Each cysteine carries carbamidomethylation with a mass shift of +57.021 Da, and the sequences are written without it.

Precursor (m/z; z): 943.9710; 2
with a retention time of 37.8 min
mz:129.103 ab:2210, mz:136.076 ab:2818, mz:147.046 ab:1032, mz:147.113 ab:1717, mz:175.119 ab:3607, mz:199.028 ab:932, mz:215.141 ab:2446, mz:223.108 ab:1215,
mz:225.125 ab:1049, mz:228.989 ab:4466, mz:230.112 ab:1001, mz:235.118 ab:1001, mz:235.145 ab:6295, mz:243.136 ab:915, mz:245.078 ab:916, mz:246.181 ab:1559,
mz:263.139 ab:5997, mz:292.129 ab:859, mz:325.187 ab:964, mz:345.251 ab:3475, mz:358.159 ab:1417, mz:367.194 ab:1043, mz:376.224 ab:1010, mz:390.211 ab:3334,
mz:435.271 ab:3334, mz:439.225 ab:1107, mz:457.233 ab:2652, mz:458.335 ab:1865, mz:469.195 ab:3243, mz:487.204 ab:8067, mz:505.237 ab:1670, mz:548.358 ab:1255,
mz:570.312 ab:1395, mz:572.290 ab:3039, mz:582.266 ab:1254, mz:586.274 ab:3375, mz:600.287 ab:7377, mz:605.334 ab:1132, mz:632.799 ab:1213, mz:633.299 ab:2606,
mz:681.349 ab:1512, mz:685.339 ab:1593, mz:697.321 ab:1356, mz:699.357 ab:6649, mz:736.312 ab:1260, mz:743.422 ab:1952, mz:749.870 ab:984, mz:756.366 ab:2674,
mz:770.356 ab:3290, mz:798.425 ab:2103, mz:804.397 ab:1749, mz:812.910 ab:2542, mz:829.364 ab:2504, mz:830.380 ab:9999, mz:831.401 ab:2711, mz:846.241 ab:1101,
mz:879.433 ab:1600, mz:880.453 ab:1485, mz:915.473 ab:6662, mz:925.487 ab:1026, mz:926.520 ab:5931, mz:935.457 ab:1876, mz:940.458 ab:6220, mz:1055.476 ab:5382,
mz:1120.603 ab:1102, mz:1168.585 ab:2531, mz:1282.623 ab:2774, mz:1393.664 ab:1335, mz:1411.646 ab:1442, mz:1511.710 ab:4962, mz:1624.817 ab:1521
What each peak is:
175.119 y1 +R
390.211 y4 +AGS
505.237 y5 +D
633.299 y6 +Q
770.356 y7 +H
940.458 y9 +GL
1055.476 y10 +D
1168.585 y11 +I
1282.623 y12 +N
1511.710 y14 +TQ
756.366 y14²⁺
1624.817 y15 +I
812.910 y15²⁺
263.139 b2 +YV
376.224 b3 +I
605.334 b5 +TQ
632.799 y12-H2O²⁺
1393.664 y13-NH3
697.321 y13-NH3²⁺
804.397 b15-H2O²⁺
235.145 a2
935.457 precursor-NH3²⁺
136.076 imm(Y)
Interpretation: YVITQNIDGLHQDAGSR, probability 99%
Formula: C80H127N25O28
Calculated monoisotopic mass: 1885.9282 Da
Precursor mass error: -0.4 ppm
Bonds covered: 11 of 16

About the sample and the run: Recorded for this sample: organism: Metallosphaera javensis and Candidatus Micrarchaeota ARM-1; material: whole cells; treatment: co-culture with symbiont ARM-1. Digestion protease: trypsin. Acquisition details: instrument Orbitrap Exploris 480, fragmentation HCD.